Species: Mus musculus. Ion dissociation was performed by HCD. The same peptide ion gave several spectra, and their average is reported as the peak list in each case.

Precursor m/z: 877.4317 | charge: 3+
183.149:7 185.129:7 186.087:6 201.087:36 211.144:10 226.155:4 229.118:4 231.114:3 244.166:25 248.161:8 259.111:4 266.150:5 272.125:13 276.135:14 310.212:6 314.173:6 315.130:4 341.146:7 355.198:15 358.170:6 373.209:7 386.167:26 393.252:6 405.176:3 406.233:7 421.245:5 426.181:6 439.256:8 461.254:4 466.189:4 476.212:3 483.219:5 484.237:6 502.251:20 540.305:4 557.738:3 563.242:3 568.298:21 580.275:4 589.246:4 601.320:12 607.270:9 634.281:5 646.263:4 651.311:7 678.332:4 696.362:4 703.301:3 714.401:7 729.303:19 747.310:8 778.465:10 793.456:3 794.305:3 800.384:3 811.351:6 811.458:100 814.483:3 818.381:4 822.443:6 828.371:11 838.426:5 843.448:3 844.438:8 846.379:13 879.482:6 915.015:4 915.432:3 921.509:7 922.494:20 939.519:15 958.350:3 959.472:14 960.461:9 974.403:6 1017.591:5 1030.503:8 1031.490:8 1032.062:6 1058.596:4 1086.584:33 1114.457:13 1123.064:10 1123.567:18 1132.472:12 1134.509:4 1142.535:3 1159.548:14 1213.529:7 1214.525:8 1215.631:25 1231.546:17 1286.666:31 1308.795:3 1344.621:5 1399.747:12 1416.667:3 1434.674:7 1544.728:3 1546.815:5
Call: AEANPPAC(+57.02)YGTVLAEFQPLVEEPK, very high
PTMs: carbamidomethylation on C8 | Calculated mass: 2629.2734 Da | Bonds covered: 20 of 23 | Species: Mus musculus | Residues whose order the peaks leave open: A1-E2, G10-T11, P23-K24
What each peak is:
| m/z | ion |
|---|---|
| 811.458 | y7 |
| 201.087 | b2 |
| 1086.584 | y9 |
| 1286.666 | y11 |
| 386.167 | b4 |
| 244.166 | y2 |
| 1215.631 | y10 |
| 568.298 | int. PLVEE |
| 502.251 | y4 |
| 922.494 | y8-NH3 |
| 1123.567 | y20^2 M+1 |
| 1231.546 | b12 |
| 939.519 | y8 |
| 355.198 | y3-H2O |
| 276.135 | int. FQ |
| 1114.457 | b11-H2O |
| 272.125 | b3 |
| 1399.747 | y12 |
| 1132.472 | b11 |
| 601.320 | y5 |
| 211.144 | int. PL |
| 1123.064 | y20^2 |
| 1214.525 | b12-NH3 |
| 439.256 | int. PLVE |
| 714.401 | y6 |
| 185.129 | int. LA |
| 183.149 | int. PL-CO |
| 406.233 | y7^2 |
| 651.311 | b7 |
| 921.509 | y8-H2O |
| 373.209 | y3 |
| 1213.529 | b12-H2O |
| 310.212 | int. PLV |
| 358.170 | a4 |
| 974.403 | b9 |
| 314.173 | int. LAE |
| 186.087 | int. AN |
| 426.181 | int. PPAC(+57.02) |
| 811.351 | b8 |
| 484.237 | y4-H2O |
| 483.219 | b5 |
| 266.150 | int. PPA |
| 1344.621 | b13 |
| 634.281 | b7-NH3 |
| 466.189 | b5-NH3 |
| 461.254 | y8-H2O^2 |
| 580.275 | b6 |
| 646.263 | int. PPAC(+57.02)YG |
| 226.155 | y2-H2O |
| 589.246 | int. PPAC(+57.02)Y |
| 229.118 | int. VE |
| 315.130 | int. EAN |
| 563.242 | b6-NH3 |
| 476.212 | int. AEFQ |
| 405.176 | int. EFQ |